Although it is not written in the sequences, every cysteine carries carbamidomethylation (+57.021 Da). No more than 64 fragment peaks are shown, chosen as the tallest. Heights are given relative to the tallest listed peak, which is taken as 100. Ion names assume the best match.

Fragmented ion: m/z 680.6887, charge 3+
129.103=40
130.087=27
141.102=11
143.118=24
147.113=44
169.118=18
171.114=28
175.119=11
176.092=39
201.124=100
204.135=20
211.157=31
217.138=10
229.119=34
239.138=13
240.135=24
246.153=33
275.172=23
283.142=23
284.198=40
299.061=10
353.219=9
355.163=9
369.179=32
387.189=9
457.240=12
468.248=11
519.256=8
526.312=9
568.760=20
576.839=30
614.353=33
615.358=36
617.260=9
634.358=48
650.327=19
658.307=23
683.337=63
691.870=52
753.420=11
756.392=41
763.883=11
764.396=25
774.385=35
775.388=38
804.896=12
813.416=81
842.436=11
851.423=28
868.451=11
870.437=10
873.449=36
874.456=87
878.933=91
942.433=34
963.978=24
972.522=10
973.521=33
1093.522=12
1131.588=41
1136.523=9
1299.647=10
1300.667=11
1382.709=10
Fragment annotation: y1-18 (129.103), y1-17 (130.087), a2 (143.118), y1 (147.113), b2 (171.114), b3 (284.198), y10(2+) (526.312), y11(2+) (576.839), y12(2+) (634.358), y13(2+) (691.870), y14(2+) (756.392), y15-17(2+) (804.896), y15(2+) (813.416), y16(2+) (878.933), y18(2+) (963.978)
Possible sequences:
* LGIMNEN[+0.9840]DTPRPSGPTLVK (99%)
PTMs: deamidation on N7
Formula: C87H146N24O30S
Calculated mass: 2039.0357 Da
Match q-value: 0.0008
Organism: Brucella abortus
Order not fixed by the main ion series: P10-V18

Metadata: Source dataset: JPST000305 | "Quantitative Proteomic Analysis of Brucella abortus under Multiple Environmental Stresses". Organism of origin: Brucella abortus. Conditions of this sample: strain: 104-M; material: cells. The proteins underwent trypsin digestion. The mass spectrometer used for acquisition was Q Exactive.